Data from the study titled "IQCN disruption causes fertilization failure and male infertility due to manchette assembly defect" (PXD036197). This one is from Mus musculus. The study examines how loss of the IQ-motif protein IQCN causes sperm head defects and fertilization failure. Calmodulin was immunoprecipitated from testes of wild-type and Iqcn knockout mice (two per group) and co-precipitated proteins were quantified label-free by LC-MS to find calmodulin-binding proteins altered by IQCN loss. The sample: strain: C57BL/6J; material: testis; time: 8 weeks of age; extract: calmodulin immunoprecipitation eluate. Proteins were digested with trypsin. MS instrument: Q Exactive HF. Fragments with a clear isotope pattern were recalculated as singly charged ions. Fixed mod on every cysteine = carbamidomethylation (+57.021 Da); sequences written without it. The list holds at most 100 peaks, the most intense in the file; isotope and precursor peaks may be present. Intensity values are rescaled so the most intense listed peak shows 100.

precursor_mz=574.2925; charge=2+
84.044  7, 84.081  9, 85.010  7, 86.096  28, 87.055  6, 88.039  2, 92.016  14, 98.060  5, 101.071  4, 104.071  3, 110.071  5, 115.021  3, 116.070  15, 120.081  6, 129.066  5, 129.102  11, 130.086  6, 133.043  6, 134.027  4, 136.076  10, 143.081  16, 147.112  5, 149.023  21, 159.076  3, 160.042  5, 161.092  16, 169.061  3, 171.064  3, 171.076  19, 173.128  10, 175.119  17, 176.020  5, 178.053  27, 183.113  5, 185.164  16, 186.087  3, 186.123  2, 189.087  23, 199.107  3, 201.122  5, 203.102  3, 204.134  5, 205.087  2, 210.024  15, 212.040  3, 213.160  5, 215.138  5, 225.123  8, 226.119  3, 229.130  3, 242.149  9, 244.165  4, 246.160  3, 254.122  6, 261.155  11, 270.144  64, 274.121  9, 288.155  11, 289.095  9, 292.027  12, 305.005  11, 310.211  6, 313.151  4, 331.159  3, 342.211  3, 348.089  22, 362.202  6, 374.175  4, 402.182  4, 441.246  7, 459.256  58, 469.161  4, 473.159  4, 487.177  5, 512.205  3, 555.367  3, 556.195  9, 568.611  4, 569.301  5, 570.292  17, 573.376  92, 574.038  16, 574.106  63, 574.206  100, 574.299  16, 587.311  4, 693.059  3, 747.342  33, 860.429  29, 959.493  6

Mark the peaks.
y1: 147.112
y2: 204.134
y3: 261.155
y4: 362.202
y5: 459.256
y6: 587.311
y7: 747.342
y7++: 374.175
y8: 860.429
y9: 959.493
b2: 189.087
b3: 288.155
y1-H2O: 129.102
y1-NH3: 130.086
y2-H2O: 186.123
y5-H2O: 441.246
y6-H2O: 569.301
y6-NH3: 570.292
b2-H2O: 171.076
b3-H2O: 270.144
a2: 161.092
int TG: 159.076
int TV-CO: 173.128
int TV-H2O: 183.113
int VL-CO: 185.164
int PT: 199.107
int TV: 201.122
int VL: 213.160
int QP: 226.119
int LC: 274.121
int CQ: 289.095
int PTGG: 313.151
int LCQ: 402.182
imm. Q-NH3: 84.044
imm. K-NH3: 84.081
imm. L/I: 86.096
imm. Q: 101.071
imm. C(cam): 133.043

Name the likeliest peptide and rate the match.
STVLCQPTGGK (confidence 99%)

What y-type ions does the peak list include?
y1, y2, y3, y4, y5, y6, y7, y8 and y9.

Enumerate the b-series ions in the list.
b2 and b3.

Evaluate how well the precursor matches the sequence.
m/z (calc) = 574.2924; error = +0.1 ppm.